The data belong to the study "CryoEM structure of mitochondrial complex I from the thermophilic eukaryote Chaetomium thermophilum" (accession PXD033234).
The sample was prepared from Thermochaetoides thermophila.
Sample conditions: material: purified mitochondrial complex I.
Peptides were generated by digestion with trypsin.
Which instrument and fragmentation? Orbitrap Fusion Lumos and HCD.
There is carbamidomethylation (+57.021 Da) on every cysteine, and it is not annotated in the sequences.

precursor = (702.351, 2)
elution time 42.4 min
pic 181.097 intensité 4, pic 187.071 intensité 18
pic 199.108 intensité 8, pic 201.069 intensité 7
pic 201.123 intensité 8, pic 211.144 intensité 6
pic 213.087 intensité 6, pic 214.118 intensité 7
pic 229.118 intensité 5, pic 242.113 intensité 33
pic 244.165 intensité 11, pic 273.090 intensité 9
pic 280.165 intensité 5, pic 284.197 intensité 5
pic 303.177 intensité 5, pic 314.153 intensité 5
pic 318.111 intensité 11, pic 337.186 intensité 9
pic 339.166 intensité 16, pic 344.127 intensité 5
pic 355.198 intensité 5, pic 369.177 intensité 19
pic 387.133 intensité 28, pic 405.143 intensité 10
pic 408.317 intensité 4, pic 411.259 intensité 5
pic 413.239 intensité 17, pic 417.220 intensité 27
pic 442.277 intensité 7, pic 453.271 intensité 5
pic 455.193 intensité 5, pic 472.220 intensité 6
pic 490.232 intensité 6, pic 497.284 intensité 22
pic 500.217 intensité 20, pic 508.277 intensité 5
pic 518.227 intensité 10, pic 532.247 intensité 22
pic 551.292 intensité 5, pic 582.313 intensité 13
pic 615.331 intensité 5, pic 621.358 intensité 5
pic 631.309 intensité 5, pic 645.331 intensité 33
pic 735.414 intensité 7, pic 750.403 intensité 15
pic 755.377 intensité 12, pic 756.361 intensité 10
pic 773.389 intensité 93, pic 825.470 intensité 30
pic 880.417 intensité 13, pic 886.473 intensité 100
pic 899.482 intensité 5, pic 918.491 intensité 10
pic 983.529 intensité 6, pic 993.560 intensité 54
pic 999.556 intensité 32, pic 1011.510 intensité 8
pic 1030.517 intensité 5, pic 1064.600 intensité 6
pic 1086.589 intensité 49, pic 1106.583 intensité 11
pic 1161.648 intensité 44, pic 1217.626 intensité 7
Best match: DAMSLIQLDNGAR
Match confidence: 0.99
Chemical formula: C57H98N18O21S | Monoisotopic mass: 1402.6875 Da | Bonds covered: 9 of 12 | From protein: Glutamyl-tRNA(Gln) amidotransferase subunit B, mitochondrial (CTHT_0000490, G0RXV1) | Residues: 414-426 | Stretches of unproven order: D1-A2, G11-R13
Explained peaks:
* 187.071 = b2
* 201.123 = int. SL
* 229.118 = int. LD
* 303.177 = y3
* 318.111 = b3
* 387.133 = b4-H2O
* 405.143 = b4
* 417.220 = y4
* 490.232 = a5
* 500.217 = b5-H2O
* 518.227 = b5
* 532.247 = y5
* 631.309 = b6
* 645.331 = y6
* 755.377 = y7-H2O
* 756.361 = y7-NH3
* 773.389 = y7
* 886.473 = y8
* 999.556 = y9
* 1086.589 = y10
* 1217.626 = y11